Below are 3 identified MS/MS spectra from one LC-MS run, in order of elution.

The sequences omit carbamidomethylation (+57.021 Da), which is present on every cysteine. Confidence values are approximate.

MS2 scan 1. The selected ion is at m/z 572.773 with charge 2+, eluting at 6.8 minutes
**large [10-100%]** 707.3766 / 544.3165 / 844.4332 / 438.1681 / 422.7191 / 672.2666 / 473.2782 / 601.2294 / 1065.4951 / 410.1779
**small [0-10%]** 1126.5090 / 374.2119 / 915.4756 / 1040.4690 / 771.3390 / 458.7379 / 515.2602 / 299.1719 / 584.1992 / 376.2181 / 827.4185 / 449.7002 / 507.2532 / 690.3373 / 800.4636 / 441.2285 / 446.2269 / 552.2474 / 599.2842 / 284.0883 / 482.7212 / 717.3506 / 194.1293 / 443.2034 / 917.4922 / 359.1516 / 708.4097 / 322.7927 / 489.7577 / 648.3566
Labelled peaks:
  707.3766 y6
  544.3165 y5
  844.4332 y7
  438.1681 b4
  422.7191 y7 2+
  672.2666 b6
  473.2782 y4
  601.2294 b5
  374.2119 y3
  915.4756 y8
  771.3390 b7
  515.2602 y9 2+
  584.1992 b5-NH3
  284.0883 b3-NH3
Proposed sequence: DNAHYAVQAR
Conf.: 99%
Close rivals: -

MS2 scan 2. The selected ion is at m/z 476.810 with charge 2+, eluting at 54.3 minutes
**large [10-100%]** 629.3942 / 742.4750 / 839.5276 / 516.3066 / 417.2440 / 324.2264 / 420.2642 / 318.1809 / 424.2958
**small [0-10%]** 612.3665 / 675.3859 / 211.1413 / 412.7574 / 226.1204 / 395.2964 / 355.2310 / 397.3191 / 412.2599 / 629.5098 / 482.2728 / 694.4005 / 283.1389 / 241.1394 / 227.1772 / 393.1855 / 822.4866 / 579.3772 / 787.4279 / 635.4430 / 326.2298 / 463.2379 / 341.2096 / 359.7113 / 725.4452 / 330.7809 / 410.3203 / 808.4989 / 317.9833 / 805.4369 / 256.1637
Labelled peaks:
  629.3942 y6
  742.4750 y7
  839.5276 y8
  516.3066 y5
  417.2440 y4
  324.2264 b3
  420.2642 y8 2+
  318.1809 y3
  612.3665 y6-NH3
  211.1413 b2
  822.4866 y8-NH3
  579.3772 int PLLVVG
  635.4430 b6
  725.4452 y7-NH3
  256.1637 int VVG
Proposed sequence: IPLLVVGNK
Conf.: 99%
Close rivals: -

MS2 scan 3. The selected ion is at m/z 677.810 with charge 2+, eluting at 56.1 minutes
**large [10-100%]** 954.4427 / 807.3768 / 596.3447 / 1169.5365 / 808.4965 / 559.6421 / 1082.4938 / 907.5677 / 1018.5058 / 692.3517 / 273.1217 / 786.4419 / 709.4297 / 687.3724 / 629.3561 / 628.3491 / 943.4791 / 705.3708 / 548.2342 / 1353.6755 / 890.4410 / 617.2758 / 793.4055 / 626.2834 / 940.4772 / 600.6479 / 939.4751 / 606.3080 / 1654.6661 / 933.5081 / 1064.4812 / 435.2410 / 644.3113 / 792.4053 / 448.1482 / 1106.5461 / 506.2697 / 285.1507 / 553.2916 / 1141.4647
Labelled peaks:
  954.4427 y7
  807.3768 y6
  1169.5365 y9
  1082.4938 y8
  1018.5058 y8-CH4SO
  692.3517 y5
  273.1217 b3
  628.3491 y5-CH4SO
  548.2342 b5
  890.4410 y7-CH4SO
  1064.4812 y8-H2O
  435.2410 y3
  506.2697 y4
Proposed sequence: NASQFDWALM[+15.9949]R
Conf.: 99%
Close rivals: -
Probable co-eluting peptide: GMGGLFSVGETTAK (2+, m/z 677.83): y6 606.3080, y7 705.3708, y8 792.4053, y9 939.4751

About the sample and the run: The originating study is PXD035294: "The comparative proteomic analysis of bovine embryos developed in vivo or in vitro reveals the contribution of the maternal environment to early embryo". The sample was prepared from Bos taurus. The study compares the proteome of bovine embryos developed in vivo (recovered from superovulated, inseminated donors) with embryos produced in vitro, to assess the maternal contribution to early development. Pools of 4 grade-1 embryos at five stages (4-6 cell, 8-12 cell, morula, compact morula, blastocyst) were analysed by label-free quantitative nanoLC-MS/MS, with 3-4 pools per origin and stage. Proteolytic enzyme: trypsin. Data acquired on timsTOF.